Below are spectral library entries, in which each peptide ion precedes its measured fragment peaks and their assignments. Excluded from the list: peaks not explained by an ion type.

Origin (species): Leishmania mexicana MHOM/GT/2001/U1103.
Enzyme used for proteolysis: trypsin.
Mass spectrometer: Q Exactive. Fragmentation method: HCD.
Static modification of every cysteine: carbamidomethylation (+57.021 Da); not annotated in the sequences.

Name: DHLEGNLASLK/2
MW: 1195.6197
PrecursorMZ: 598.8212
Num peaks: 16
225.098 242 a2
235.082 137 b2-H2O
253.093 999 b2
260.197 92 y2
301.115 56 int EGN
347.228 134 y3
348.166 70 b3-H2O
366.177 219 b3
418.266 105 y4
495.217 79 b4
666.283 177 b6
702.419 106 y7
779.366 145 b7
831.456 157 y8
919.425 60 b9-H2O
944.539 158 y9
Confidence in the match: 90%

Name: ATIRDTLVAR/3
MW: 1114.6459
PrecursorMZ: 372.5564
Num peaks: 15
229.129 271 y2-NH3
246.156 579 y2
328.197 106 y3-NH3
345.224 999 y3
472.287 471 y8^2+
486.267 185 int TIRD
522.811 276 y9^2+
557.303 217 b5
559.350 252 y5
630.356 417 a6
640.339 101 b6-H2O
656.373 131 y6-H2O
658.352 296 b6
674.383 451 y6
813.457 260 y7-NH3
Confidence in the match: 99%

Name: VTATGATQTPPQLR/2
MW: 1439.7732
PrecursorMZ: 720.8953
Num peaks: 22
183.113 218 b2-H2O
201.123 128 b2
212.102 113 int TQ-H2O
226.118 33 int PQ
230.114 161 int TQ
254.150 149 b3-H2O
313.151 97 int TQT-H2O
323.170 31 int PPQ
331.163 30 int TQT
513.316 137 y4
576.312 32 y11-H2O^2+
593.340 209 y5-NH3
610.367 999 y5
711.414 343 y6
822.447 30 y7-NH3
839.469 239 y7
940.517 410 y8
1011.560 141 y9
1050.568 30 y10-H2O
1068.582 395 y10
1169.627 129 y11
1240.664 144 y12
Confidence in the match: 99%